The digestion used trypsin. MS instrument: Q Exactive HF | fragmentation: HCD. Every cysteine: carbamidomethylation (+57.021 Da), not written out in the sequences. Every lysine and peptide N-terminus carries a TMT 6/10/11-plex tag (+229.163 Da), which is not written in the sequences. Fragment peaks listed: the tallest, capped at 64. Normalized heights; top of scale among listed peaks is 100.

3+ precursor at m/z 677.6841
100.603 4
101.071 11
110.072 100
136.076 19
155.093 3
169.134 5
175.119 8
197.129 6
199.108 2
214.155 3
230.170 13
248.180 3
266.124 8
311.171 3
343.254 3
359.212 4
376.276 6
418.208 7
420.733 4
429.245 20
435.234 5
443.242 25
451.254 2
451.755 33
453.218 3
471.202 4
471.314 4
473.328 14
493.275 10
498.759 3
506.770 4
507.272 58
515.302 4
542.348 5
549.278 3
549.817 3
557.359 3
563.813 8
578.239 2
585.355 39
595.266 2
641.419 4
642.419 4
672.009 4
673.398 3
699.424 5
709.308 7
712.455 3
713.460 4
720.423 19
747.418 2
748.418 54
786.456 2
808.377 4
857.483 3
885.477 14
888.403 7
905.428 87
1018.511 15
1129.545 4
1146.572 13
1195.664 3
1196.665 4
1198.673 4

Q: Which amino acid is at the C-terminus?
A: R (arginine).

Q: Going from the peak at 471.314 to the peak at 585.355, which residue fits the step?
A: Peak-to-peak difference 114.041; matches asparagine (N), residue mass 114.043.

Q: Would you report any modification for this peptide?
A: Negative.

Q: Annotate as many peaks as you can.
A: 175.119 y1, 435.234 y3, 595.266 y4, 709.308 y5, 808.377 y6, 905.428 y7, 453.218 y7++, 1018.511 y8, 1146.572 y9, 343.254 b1, 471.314 b3, 585.355 b4, 748.418 b5, 885.477 b6, 443.242 b6++, 507.272 b7++, 563.813 b8++, 418.208 y3-NH3, 578.239 y4-NH3, 888.403 y7-NH3, 1129.545 y9-NH3, 498.759 b7-NH3++, 557.359 a4, 720.423 a5, 857.483 a6, 672.009 parent-NH3+++, 169.134 PV-CO internal, 197.129 PV internal, 266.124 HQ internal, 311.171 PVN internal, 471.202 PVNC internal, 101.071 imm. Q, 110.072 imm. H, 136.076 imm. Y, 230.170 tag ion

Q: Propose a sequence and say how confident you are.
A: LGANYHQIPVNCPYR
Chance of being right: 99%
Competing matches: -

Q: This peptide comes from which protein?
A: Catalase (I6LKQ4), residues 362 to 376.

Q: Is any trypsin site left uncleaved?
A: No missed sites.